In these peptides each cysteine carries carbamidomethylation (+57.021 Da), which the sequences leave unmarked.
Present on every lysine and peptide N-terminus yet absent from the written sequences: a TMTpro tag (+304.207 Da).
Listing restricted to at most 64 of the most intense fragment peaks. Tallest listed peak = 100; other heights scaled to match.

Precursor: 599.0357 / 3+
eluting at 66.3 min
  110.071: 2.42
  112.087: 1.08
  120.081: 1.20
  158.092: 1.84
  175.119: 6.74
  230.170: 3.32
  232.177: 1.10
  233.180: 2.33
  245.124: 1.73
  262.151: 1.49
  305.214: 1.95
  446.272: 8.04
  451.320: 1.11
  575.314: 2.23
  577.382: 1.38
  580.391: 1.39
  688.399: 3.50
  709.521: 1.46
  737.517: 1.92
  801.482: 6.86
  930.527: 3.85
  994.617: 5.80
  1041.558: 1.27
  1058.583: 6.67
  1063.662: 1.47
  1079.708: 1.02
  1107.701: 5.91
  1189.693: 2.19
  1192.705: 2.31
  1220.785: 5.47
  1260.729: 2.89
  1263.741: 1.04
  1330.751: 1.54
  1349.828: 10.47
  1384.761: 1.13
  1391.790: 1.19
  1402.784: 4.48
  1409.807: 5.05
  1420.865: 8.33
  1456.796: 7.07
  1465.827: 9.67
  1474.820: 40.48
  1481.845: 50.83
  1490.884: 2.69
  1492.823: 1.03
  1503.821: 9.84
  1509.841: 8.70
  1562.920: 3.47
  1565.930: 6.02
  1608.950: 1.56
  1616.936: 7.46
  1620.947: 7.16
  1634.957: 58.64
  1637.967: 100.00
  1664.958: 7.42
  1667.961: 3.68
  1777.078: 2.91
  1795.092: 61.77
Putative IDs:
* KQELLEALSR, 99%
Modified residues: only the fixed ones
Molecular formula: C67[13C]14H141N17[15N]4O23
Error: -0.4 ppm
Measured neutral mass: 1794.085 Da
Residues whose order the peaks leave open: none
Annotation:
  110.071: 2.42 = ?
  112.087: 1.08 = imm. R-NH3
  120.081: 1.20 = ?
  158.092: 1.84 = y1-NH3+
  175.119: 6.74 = y1+
  230.170: 3.32 = ?
  232.177: 1.10 = ?
  233.180: 2.33 = ?
  245.124: 1.73 = y2-NH3+
  262.151: 1.49 = y2+
  305.214: 1.95 = whole tag
  446.272: 8.04 = y4+
  451.320: 1.11 = ?
  575.314: 2.23 = y5+
  577.382: 1.38 = ?
  580.391: 1.39 = ?
  688.399: 3.50 = y6+
  709.521: 1.46 = a1+
  737.517: 1.92 = b1+
  801.482: 6.86 = y7+
  930.527: 3.85 = y8+
  994.617: 5.80 = b3+
  1041.558: 1.27 = y9-NH3+
  1058.583: 6.67 = y9+
  1063.662: 1.47 = ?
  1079.708: 1.02 = a4+
  1107.701: 5.91 = b4+
  1189.693: 2.19 = ?
  1192.705: 2.31 = ?
  1220.785: 5.47 = b5+
  1260.729: 2.89 = ?
  1263.741: 1.04 = ?
  1330.751: 1.54 = ?
  1349.828: 10.47 = b6+
  1384.761: 1.13 = ?
  1391.790: 1.19 = ?
  1402.784: 4.48 = ?
  1409.807: 5.05 = ?
  1420.865: 8.33 = b7+
  1456.796: 7.07 = ?
  1465.827: 9.67 = ?
  1474.820: 40.48 = ?
  1481.845: 50.83 = ?
  1490.884: 2.69 = ?
  1492.823: 1.03 = ?
  1503.821: 9.84 = ?
  1509.841: 8.70 = ?
  1562.920: 3.47 = ?
  1565.930: 6.02 = ?
  1608.950: 1.56 = ?
  1616.936: 7.46 = ?
  1620.947: 7.16 = ?
  1634.957: 58.64 = ?
  1637.967: 100.00 = ?
  1664.958: 7.42 = ?
  1667.961: 3.68 = ?
  1777.078: 2.91 = ?
  1795.092: 61.77 = prec+

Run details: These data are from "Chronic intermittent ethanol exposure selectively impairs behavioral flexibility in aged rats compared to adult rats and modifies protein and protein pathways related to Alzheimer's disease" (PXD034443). Source species: Rattus norvegicus. The sample: material: hippocampus; time: aged (70 weeks old at start); tmt mix: ethanol gavage and water gavage rats; fraction: 14. Cleavage enzyme: trypsin. MS used: Q Exactive HF.